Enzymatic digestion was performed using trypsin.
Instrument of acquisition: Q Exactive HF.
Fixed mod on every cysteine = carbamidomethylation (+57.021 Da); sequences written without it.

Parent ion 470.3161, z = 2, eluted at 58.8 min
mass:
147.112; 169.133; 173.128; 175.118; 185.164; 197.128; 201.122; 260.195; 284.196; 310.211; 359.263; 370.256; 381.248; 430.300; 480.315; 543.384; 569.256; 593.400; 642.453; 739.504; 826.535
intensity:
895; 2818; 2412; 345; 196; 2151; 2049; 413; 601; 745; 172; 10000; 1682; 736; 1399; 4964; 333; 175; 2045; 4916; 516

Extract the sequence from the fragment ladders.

A precursor at m/z 470.3161 with charge 2+ means a neutral mass of 938.618 Da.

y series, C-terminal end first, starting from the mass of water plus a proton (19.018):
y1 147.112: +128.094 = K
y2 260.195: +113.083 = L/I
y3 359.263: +99.068 = V
y4 430.300: +71.037 = A
y5 543.384: +113.084 = L/I
y6 642.453: +99.069 = V
y7 739.504: +97.051 = P
y8 826.535: +87.031 = S
From the last y ion to the whole peptide (MH+): 113.09 = L/I

Answer: the peptide is LSPVIAVLK, with calculated mass 938.616 Da. The masses do not tell L from I, so that choice is not read from the ladders.

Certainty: 0.99
Peak annotations: 370.26 (y7++), 543.38 (y5), 739.50 (y7), 169.13 (PV-CO internal), 173.13 (a2), 197.13 (PV internal), 201.12 (b2), 642.45 (y6), 381.25 (PVIA internal), 480.32 (PVIAV internal), 147.11 (y1), 310.21 (PVI internal), 430.30 (y4), 284.20 (VIA internal), 826.54 (y8), 260.20 (y2), 593.40 (PVIAVL internal), 359.26 (y3)